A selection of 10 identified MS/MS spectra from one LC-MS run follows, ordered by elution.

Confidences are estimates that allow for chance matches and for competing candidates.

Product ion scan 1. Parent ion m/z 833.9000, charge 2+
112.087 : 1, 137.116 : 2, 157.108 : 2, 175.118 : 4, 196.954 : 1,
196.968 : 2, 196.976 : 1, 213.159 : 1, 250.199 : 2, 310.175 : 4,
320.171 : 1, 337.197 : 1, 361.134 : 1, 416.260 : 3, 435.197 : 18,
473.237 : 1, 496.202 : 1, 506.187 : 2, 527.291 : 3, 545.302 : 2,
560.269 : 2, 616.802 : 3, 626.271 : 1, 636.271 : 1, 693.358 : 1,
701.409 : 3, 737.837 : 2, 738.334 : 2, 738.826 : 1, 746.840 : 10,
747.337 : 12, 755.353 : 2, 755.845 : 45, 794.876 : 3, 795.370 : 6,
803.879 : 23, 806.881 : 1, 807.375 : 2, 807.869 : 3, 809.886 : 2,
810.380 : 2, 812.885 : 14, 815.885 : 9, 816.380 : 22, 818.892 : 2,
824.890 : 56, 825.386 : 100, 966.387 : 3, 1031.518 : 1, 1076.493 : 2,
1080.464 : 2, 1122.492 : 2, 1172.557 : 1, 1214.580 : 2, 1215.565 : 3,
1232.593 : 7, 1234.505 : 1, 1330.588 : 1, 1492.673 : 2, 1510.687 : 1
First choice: RYDSNSGGEREIQR, probability 99%
Mods: none
Protein's organism: Homo sapiens
Peak identities: {"112.087": "imm R-NH3", "157.108": "y1-H2O", "175.118": "y1", "320.171": "b2", "416.260": "y3", "435.197": "b3", "527.291": "y4-H2O", "545.302": "y4", "616.802": "y11²⁺", "626.271": "b11²⁺", "636.271": "b5", "701.409": "y5", "737.837": "b13-H2O²⁺", "738.334": "b13-NH3²⁺", "746.840": "b13²⁺", "747.337": "y13-NH3²⁺", "755.845": "y13²⁺", "824.890": "parent-H2O²⁺", "825.386": "parent-NH3²⁺", "966.387": "b9", "1031.518": "y9", "1122.492": "b10", "1214.580": "y11-H2O", "1215.565": "y11-NH3", "1232.593": "y11", "1234.505": "b11-NH3", "1330.588": "y12-NH3", "1492.673": "b13", "1510.687": "y13"}

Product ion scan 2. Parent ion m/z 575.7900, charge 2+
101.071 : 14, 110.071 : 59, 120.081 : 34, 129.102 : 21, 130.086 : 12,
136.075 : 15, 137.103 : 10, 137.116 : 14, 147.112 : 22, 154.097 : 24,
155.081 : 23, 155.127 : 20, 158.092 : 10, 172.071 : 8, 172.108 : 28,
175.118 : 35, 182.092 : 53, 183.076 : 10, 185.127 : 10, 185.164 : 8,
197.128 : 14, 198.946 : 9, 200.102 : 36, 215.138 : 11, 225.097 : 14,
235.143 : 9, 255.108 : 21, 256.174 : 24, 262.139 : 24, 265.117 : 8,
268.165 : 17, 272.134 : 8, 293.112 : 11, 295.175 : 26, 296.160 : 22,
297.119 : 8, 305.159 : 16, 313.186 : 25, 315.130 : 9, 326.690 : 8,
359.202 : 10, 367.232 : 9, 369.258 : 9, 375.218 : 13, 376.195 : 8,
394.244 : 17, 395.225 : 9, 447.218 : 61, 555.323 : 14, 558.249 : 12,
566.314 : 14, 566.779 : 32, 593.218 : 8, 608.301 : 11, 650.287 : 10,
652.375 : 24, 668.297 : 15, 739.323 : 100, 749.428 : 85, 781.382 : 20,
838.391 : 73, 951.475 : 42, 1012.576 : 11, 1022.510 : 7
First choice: QAIVYEGQDK, probability 99%
Mods: none
Peak identities: {"101.071": "a1", "129.102": "y1-H2O", "130.086": "y1-NH3", "136.075": "imm Y", "147.112": "y1", "172.108": "a2", "182.092": "b2-H2O", "183.076": "b2-NH3", "185.127": "internal AI", "200.102": "b2", "262.139": "y2", "265.117": "internal YE-CO", "293.112": "internal YE", "295.175": "b3-H2O", "296.160": "b3-NH3", "297.119": "internal EGQ-H2O", "313.186": "b3", "315.130": "internal EGQ", "394.244": "b4-H2O", "395.225": "b4-NH3", "447.218": "y4", "558.249": "y5-H2O", "566.779": "parent-H2O²⁺", "739.323": "y6", "838.391": "y7", "951.475": "y8", "1022.510": "y9"}

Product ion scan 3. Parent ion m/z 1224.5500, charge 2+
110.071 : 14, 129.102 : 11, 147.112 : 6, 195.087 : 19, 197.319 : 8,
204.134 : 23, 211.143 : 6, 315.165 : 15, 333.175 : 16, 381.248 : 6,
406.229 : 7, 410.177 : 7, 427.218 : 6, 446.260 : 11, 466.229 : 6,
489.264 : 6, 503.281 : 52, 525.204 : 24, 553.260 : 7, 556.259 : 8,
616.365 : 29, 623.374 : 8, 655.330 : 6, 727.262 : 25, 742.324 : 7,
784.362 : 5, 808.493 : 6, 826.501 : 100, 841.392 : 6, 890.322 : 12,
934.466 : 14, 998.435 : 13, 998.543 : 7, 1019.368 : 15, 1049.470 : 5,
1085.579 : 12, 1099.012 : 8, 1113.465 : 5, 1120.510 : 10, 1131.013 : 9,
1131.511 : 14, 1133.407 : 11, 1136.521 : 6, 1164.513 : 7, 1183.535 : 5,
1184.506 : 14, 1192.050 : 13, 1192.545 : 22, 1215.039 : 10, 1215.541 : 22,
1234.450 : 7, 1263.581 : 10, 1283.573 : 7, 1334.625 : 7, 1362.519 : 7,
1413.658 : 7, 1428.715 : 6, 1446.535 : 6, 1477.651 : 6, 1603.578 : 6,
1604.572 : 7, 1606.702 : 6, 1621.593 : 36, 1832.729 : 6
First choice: HGSGADSDYENTQSGDPLLGLEGK selected as M+1, probability 90%
Mods: none
Protein's organism: Homo sapiens
Peak identities: {"110.071": "imm H", "129.102": "y1-H2O", "147.112": "y1", "195.087": "b2", "204.134": "y2", "211.143": "internal PL", "315.165": "y3-H2O", "333.175": "y3", "381.248": "internal PLLG", "410.177": "b5", "446.260": "y4", "503.281": "y5", "525.204": "b6", "616.365": "y6", "623.374": "internal PLLGLE", "727.262": "b8", "808.493": "y8-H2O", "826.501": "y8", "890.322": "b9", "998.543": "y10", "1019.368": "b10", "1085.579": "y11", "1133.407": "b11", "1215.039": "parent-H2O²⁺", "1215.541": "parent-NH3²⁺", "1234.450": "b12", "1362.519": "b13", "1428.715": "y14", "1603.578": "b16-H2O", "1604.572": "b16-NH3", "1621.593": "b16"}

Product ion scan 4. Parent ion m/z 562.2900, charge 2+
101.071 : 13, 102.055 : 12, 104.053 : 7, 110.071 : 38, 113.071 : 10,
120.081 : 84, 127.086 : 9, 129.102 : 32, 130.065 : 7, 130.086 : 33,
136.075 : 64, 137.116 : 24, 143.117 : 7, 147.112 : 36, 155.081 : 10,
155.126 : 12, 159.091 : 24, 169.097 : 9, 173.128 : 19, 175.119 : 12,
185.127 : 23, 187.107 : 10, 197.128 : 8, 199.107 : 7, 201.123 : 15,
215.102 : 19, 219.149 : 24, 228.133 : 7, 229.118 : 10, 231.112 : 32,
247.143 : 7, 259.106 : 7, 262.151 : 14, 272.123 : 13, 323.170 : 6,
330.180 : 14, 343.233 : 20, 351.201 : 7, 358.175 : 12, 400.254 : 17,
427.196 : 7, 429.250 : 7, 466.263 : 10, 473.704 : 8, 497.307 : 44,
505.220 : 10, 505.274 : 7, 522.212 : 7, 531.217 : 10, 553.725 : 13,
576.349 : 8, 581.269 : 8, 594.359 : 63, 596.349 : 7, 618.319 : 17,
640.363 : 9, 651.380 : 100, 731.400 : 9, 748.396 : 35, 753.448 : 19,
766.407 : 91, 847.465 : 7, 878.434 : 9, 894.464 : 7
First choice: [Gln->pyro-Glu]-QFVDGPPGPVK, probability 99%
Mods: cyclisation to pyroglutamate on the N-terminus
Protein's organism: Homo sapiens
Peak identities: {"101.071": "imm Q", "120.081": "imm F", "127.086": "internal GP-CO", "129.102": "y1-H2O", "130.086": "y1-NH3", "147.112": "y1", "155.081": "internal GP", "187.107": "internal VD-CO", "197.128": "internal PV", "215.102": "internal VD", "219.149": "internal FV-CO", "231.112": "a2", "247.143": "internal FV", "259.106": "b2", "272.123": "internal VDG", "330.180": "a3", "343.233": "y3", "351.201": "internal PGPV", "358.175": "b3", "400.254": "y4", "497.307": "y5", "594.359": "y6", "651.380": "y7", "748.396": "y8-H2O", "766.407": "y8", "847.465": "y9-H2O"}

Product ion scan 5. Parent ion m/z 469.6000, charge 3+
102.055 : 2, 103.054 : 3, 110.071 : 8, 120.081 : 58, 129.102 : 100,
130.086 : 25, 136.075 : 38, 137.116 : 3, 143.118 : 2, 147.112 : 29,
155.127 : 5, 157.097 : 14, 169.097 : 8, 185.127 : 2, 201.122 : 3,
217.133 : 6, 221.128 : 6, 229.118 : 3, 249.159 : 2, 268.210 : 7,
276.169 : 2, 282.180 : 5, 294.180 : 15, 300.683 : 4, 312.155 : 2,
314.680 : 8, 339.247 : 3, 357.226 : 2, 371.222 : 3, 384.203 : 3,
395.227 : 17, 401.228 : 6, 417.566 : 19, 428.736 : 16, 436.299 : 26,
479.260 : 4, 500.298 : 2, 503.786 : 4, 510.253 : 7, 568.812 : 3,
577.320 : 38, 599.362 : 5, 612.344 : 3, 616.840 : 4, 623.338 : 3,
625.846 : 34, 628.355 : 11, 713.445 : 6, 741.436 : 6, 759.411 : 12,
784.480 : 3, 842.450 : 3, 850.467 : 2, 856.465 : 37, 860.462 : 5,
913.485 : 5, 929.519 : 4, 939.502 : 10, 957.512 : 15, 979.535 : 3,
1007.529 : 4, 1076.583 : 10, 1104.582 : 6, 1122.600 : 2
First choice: GVPFRVQIDTFK, probability 85% / GVPFRIQVDTFK, probability 5%
Mods: none
Peak identities, assuming the first: {"120.081": "imm F", "129.102": "a2", "130.086": "y1-NH3", "147.112": "y1", "157.097": "b2", "201.122": "internal ID-CO", "229.118": "internal ID", "276.169": "y2-H2O", "294.180": "y2", "395.227": "y3", "401.228": "internal PFR", "417.566": "y10³⁺", "500.298": "internal VPFR", "503.786": "y8²⁺", "510.253": "y4", "568.812": "y9-NH3²⁺", "577.320": "y9²⁺", "616.840": "y10-H2O²⁺", "623.338": "y5", "625.846": "y10²⁺", "628.355": "internal PFRVQ", "741.436": "internal PFRVQI", "850.467": "y7"}

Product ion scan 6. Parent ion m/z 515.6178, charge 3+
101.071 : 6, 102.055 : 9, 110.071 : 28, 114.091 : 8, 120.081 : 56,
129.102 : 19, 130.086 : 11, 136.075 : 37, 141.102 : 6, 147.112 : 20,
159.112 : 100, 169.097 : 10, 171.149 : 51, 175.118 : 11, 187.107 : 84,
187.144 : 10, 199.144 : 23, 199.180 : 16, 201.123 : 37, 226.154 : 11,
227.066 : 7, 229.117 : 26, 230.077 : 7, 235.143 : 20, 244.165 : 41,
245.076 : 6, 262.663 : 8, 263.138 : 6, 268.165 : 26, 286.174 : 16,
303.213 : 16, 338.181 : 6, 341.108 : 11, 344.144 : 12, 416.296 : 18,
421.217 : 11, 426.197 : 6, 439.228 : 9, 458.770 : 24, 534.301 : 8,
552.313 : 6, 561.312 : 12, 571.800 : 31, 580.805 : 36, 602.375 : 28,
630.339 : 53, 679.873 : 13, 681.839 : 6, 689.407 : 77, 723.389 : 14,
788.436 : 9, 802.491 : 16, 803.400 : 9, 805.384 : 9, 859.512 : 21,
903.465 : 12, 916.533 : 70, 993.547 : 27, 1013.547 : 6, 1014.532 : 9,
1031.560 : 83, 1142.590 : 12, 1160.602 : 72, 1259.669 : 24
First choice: VSVVEDGGLSWLRK, probability 99%
Mods: none
Protein's organism: Homo sapiens
Peak identities: {"102.055": "imm E", "129.102": "y1-H2O", "130.086": "y1-NH3", "147.112": "y1", "159.112": "a2", "169.097": "b2-H2O", "171.149": "internal VV-CO", "187.107": "b2", "199.144": "internal VV", "201.123": "internal LS", "227.066": "internal ED-H2O", "229.117": "internal VE", "230.077": "internal DGG", "245.076": "internal ED", "268.165": "b3-H2O", "286.174": "b3", "303.213": "y2", "344.144": "internal VED", "416.296": "y3", "458.770": "y8²⁺", "571.800": "y10-H2O²⁺", "580.805": "y10²⁺", "602.375": "y4", "630.339": "y11²⁺", "679.873": "y12²⁺", "689.407": "y5", "723.389": "y13²⁺", "802.491": "y6", "859.512": "y7", "916.533": "y8", "1013.547": "y9-H2O", "1014.532": "y9-NH3", "1031.560": "y9", "1142.590": "y10-H2O", "1160.602": "y10", "1259.669": "y11"}

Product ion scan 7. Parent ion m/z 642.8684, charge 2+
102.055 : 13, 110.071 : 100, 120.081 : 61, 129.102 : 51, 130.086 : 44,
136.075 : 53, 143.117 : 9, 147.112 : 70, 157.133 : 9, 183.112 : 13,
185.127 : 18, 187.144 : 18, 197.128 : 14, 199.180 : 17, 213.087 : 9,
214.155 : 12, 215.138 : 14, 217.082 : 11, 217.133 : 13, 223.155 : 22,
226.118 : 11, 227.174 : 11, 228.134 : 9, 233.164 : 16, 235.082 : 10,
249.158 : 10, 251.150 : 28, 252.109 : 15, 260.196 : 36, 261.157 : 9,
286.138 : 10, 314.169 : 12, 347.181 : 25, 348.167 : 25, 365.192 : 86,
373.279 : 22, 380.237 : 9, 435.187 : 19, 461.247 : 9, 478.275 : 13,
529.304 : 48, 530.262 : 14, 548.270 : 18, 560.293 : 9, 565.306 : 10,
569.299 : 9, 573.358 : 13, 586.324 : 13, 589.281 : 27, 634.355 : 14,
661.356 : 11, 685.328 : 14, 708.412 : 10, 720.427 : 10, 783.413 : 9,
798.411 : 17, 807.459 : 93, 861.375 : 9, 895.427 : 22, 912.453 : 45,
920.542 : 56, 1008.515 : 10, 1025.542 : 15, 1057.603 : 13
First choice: LNHLSFAELLK, probability 99%
Mods: none
Protein's organism: Homo sapiens
Peak identities: {"102.055": "imm E", "110.071": "imm H", "120.081": "imm F", "129.102": "y1-H2O", "130.086": "y1-NH3", "147.112": "y1", "199.180": "internal LL-CO", "223.155": "internal HL-CO", "227.174": "internal LL", "228.134": "b2", "251.150": "internal HL", "252.109": "internal NH", "260.196": "y2", "314.169": "internal AEL", "347.181": "b3-H2O", "348.167": "b3-NH3", "365.192": "b3", "373.279": "y3", "435.187": "internal SFAE", "461.247": "b4-NH3", "478.275": "b4", "529.304": "y9²⁺", "565.306": "b5", "573.358": "y5", "586.324": "y10²⁺", "634.355": "parent-NH3²⁺", "720.427": "y6", "783.413": "b7", "807.459": "y7", "895.427": "b8-NH3", "912.453": "b8", "920.542": "y8", "1008.515": "b9-NH3", "1025.542": "b9", "1057.603": "y9"}

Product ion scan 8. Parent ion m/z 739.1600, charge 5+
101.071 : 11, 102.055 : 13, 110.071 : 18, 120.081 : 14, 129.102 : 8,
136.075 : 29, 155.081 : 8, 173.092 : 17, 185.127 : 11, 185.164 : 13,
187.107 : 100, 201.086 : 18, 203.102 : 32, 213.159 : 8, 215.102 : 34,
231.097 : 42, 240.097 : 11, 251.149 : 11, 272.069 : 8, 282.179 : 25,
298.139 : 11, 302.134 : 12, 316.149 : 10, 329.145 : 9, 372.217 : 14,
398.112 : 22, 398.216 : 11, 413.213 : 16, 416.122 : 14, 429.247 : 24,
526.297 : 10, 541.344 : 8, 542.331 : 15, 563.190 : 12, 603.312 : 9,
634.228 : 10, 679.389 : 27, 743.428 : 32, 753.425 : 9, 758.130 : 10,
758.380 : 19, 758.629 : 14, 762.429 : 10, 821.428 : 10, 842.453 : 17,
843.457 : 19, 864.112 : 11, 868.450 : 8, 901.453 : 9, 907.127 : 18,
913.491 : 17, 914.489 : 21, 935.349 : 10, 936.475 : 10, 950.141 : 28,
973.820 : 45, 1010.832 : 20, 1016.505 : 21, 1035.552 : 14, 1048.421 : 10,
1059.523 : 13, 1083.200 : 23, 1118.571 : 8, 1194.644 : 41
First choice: DVTEAEQAEEQARQEEQVVRQQELDNLLHEK, probability 90%
Mods: none
Protein's organism: Homo sapiens
Peak identities: {"101.071": "imm Q", "102.055": "imm E", "110.071": "imm H", "129.102": "y1-H2O", "187.107": "a2", "215.102": "b2", "298.139": "b3-H2O", "302.134": "internal TEA", "316.149": "b3", "329.145": "internal AEQ", "413.213": "y3", "526.297": "y4", "753.425": "y6", "821.428": "y20³⁺", "864.112": "y21³⁺", "868.450": "y7", "907.127": "y22³⁺", "950.141": "y23³⁺", "973.820": "y24³⁺", "1016.505": "y25³⁺", "1059.523": "y26³⁺", "1083.200": "y27³⁺"}

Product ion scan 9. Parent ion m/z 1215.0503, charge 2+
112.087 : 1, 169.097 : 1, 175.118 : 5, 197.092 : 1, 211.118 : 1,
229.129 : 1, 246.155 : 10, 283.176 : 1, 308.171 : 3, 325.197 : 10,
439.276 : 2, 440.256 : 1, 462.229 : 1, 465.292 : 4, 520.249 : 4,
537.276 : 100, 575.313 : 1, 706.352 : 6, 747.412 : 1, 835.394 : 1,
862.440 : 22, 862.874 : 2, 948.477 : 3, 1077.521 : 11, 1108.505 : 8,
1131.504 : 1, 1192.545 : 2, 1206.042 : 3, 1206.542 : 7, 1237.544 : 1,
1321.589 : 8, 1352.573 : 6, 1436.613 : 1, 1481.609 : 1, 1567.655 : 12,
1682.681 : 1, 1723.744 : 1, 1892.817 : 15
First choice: PARPDPIDMDEDELEMLSEAR, probability 99%
Mods: none
Protein's organism: Homo sapiens
Peak identities: {"112.087": "imm R-NH3", "169.097": "b2", "175.118": "y1", "229.129": "y2-NH3", "246.155": "y2", "308.171": "b3-NH3", "325.197": "b3", "462.229": "y4", "520.249": "b5-NH3", "537.276": "b5", "575.313": "y5", "706.352": "y6", "747.412": "b7", "835.394": "y7", "862.440": "b8", "948.477": "y8", "1077.521": "y9", "1108.505": "b10", "1192.545": "y10", "1206.042": "parent-H2O²⁺", "1206.542": "parent-NH3²⁺", "1237.544": "b11", "1321.589": "y11", "1352.573": "b12", "1436.613": "y12", "1481.609": "b13", "1567.655": "y13", "1682.681": "y14", "1723.744": "b15", "1892.817": "y16"}

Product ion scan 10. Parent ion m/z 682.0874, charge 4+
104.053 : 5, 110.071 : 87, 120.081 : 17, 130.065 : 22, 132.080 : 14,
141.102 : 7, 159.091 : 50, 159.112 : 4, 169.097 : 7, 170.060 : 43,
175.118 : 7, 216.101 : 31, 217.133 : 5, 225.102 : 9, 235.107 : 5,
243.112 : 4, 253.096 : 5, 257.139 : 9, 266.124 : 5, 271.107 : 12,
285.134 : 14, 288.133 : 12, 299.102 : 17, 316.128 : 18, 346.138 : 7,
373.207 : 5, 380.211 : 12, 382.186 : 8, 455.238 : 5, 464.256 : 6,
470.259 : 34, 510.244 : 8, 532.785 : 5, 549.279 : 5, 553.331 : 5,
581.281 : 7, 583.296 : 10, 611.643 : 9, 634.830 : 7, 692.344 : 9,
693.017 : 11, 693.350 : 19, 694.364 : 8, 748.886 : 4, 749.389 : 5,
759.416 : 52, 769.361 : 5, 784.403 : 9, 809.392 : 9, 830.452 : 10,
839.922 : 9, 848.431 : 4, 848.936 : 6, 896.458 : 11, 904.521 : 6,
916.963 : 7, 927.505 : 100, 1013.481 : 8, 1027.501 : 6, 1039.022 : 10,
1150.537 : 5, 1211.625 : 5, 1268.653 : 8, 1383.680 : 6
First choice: WEFSVPFHQALN[Deamidated]GFHPAPLC[Carbamidomethyl]TIR, probability 99%
Mods: deamidation on N12 and carbamidomethylation on C20
Protein's organism: Homo sapiens
Peak identities: {"110.071": "imm H", "120.081": "imm F", "141.102": "internal PA-CO", "159.091": "imm W", "169.097": "internal PA", "175.118": "y1", "235.107": "internal FS", "266.124": "internal HQ", "288.133": "a2", "316.128": "b2", "380.211": "y6²⁺", "382.186": "internal PFH", "464.256": "y8²⁺", "510.244": "internal PFHQ", "532.785": "y9²⁺", "549.279": "y4", "581.281": "internal PFHQA", "611.643": "y16³⁺", "634.830": "y11²⁺", "692.344": "y12²⁺", "693.017": "y18³⁺", "693.350": "y18³⁺ iso1", "694.364": "internal PFHQAL", "748.886": "y13²⁺", "749.389": "y13²⁺ iso1", "759.416": "y6", "784.403": "y14²⁺", "830.452": "y7", "839.922": "y15-NH3²⁺", "848.431": "y15²⁺", "848.936": "y15²⁺ iso1", "916.963": "y16²⁺", "927.505": "y8", "1039.022": "y18²⁺", "1211.625": "y10", "1268.653": "y11", "1383.680": "y12"}
Probable co-eluting peptide: HFAVQVVDMLALHLPPEK, 3+, precursor 682.04. Ions: b2 285.134, y3 373.207, b4 455.238, y4 470.259, b5 583.296, b8 896.458, y8 904.521, b9 1027.501

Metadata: The sample originates from Homo sapiens. Recorded for this sample: strain: HEK293; material: cells; extract: total proteome; method: SILAC labelling; fraction: 07. Proteins were digested with trypsin. Fragmentation: HCD.